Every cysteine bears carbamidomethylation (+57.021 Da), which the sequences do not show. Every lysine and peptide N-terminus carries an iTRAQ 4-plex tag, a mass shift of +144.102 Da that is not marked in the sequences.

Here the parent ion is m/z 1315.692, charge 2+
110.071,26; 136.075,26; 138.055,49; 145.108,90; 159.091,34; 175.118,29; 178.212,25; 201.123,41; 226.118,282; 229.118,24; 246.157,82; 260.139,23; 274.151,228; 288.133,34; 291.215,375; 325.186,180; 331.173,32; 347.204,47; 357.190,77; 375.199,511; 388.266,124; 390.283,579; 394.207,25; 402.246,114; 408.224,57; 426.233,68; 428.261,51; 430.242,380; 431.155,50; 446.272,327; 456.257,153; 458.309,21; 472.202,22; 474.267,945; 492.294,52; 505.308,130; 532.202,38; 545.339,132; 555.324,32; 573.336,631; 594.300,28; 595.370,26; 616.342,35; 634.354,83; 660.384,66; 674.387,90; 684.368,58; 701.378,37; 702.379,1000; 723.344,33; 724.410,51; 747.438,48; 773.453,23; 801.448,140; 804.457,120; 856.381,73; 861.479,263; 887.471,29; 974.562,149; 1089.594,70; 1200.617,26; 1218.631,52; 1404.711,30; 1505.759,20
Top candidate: ETVVEVPQVTWEDIGGLEDVK
Match confidence: confident
Modifications: only the fixed ones | Formula: C112[13C]6H188N26[15N]2O39 | Intensity explained: 84% | Source protein: Transitional endoplasmic reticulum ATPase (Vcp, Q01853) | Protein positions: 466-486 | Precursor neutral mass: 2629.369 Da | Residues the ladder does not order: P7-V9
Assignments: whole tag = 145.11, Imm-W = 159.09, internal TV = 201.12, internal PQ = 226.12, internal VE = 229.12, a1 = 246.16, internal TW-CO = 260.14, b1 = 274.15, internal TW = 288.13, y1 = 291.22, internal VPQ = 325.19, a2 = 347.20, b2-H2O = 357.19, b2 = 375.20, y2 = 390.28, internal PQVT = 426.23, internal WED = 431.16, a3 = 446.27, b3-H2O = 456.26, b3 = 474.27, y3 = 505.31, internal TWED = 532.20, a4 = 545.34, b4-H2O = 555.32, b4 = 573.34, y4-H2O = 616.34, y4 = 634.35, a5 = 674.39, b5-H2O = 684.37, b5 = 702.38, y5 = 747.44, a6 = 773.45, b6 = 801.45, y6 = 804.46, y7 = 861.48, y8 = 974.56, y9 = 1089.59, y10-H2O = 1200.62, y10 = 1218.63, y11 = 1404.71, y12 = 1505.76

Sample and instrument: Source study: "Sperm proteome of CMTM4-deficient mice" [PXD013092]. The sample under study is from Mus musculus. The sample: material: sperm; itraq mix: Cmtm4 knockout and wild type. The proteins underwent trypsin digestion. Note that the instrument was Q Exactive.